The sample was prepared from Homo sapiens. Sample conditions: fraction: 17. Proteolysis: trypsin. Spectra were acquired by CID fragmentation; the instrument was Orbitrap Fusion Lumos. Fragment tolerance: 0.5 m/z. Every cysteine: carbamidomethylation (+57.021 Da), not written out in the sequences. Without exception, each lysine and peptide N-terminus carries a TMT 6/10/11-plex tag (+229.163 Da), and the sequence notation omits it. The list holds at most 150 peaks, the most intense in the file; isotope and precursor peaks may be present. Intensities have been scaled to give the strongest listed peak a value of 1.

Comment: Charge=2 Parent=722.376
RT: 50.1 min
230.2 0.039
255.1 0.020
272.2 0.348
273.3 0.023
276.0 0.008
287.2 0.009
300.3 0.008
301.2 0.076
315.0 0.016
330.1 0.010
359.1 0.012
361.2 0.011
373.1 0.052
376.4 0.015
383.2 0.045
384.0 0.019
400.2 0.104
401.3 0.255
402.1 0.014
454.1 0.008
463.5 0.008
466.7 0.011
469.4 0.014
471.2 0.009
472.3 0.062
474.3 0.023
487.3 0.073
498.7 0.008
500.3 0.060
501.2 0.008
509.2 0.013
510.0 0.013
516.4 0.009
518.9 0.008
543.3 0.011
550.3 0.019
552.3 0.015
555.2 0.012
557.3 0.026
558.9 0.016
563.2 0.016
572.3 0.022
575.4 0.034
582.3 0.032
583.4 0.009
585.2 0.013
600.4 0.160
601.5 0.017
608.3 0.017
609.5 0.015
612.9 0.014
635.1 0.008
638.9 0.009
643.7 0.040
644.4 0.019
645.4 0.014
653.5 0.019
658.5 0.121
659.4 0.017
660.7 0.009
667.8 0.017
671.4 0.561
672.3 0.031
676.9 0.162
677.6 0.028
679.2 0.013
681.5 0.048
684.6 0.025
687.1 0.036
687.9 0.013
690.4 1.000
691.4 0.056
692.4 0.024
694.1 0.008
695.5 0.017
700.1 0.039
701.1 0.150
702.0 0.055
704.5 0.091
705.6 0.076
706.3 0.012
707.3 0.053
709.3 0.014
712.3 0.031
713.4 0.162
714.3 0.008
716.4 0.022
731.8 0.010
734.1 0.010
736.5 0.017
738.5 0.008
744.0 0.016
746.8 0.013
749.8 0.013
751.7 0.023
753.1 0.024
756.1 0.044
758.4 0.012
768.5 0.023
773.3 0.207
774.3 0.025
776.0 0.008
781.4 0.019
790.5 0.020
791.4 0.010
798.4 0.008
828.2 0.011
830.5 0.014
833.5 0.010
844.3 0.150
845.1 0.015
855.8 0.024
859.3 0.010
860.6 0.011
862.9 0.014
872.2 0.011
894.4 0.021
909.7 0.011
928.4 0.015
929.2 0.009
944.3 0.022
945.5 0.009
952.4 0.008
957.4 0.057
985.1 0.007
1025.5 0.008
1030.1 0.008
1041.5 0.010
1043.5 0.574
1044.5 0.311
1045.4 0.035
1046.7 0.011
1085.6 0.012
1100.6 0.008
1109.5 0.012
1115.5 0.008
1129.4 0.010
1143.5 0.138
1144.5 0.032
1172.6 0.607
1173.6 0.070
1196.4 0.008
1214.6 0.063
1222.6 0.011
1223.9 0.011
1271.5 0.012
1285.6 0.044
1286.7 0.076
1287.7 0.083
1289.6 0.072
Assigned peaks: 272.2 -> y2 +PR, 401.3 -> y3 +E, 773.3 -> y6 +PCD, 844.3 -> y7 +A, 957.4 -> y8 +L, 1044.5 -> y9 +S, 1143.5 -> y10 +V, 301.2 -> b1 +A, 400.2 -> b2 +V, 487.3 -> b3 +S, 600.4 -> b4 +L, 671.4 -> b5 +A, 768.5 -> b6 +P, 1043.5 -> b8 +CD, 1172.6 -> b9 +E, 255.1 -> y2-17, 383.2 -> y3-18, 582.3 -> b4-18, 713.4 -> parent-18(2+), 402.1 -> y3 iso1, 583.4 -> b4-18 iso1, 601.5 -> b4 iso1, 672.3 -> b5 iso1, 774.3 -> y6 iso1, 845.1 -> y7 iso1, 1045.4 -> y9 iso1, 1144.5 -> y10 iso1, 1173.6 -> b9 iso1
Peptide call: AVSLAPCDEPR
Certainty: 99%
PTMs: only the fixed ones | Molecular formula: C58[13C]4H103N16[15N]O20S | Calculated monoisotopic mass: 1442.7391 Da | Share of listed intensity explained: 52% | Observed mass: 1442.737 Da | Order taken from the database: C7-D8, P10-R11